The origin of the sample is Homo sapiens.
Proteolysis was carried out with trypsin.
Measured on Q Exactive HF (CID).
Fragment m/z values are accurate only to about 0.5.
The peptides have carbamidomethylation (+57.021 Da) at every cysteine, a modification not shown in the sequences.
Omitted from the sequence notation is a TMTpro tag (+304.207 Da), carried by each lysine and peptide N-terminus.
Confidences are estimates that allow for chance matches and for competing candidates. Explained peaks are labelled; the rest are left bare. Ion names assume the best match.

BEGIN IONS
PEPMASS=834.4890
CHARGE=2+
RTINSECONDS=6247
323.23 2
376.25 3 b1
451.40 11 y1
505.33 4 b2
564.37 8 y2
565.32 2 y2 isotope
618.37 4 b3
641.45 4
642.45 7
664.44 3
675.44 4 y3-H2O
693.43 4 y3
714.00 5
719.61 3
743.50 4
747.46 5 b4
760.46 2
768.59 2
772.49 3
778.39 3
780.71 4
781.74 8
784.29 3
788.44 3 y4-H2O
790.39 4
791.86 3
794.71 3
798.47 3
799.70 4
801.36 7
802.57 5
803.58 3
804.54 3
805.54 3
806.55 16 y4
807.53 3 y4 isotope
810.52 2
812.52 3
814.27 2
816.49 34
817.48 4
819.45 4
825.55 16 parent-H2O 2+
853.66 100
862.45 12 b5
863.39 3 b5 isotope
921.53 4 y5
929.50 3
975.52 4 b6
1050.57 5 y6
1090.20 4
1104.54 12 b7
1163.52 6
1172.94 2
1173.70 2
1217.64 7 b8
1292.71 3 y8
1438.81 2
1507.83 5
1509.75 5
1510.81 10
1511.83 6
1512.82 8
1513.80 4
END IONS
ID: AEIEDLELK
Assignment confidence: confident, 99%
Modified residues: only the fixed ones; Taxon: Homo sapiens; Residues whose order the peaks leave open: none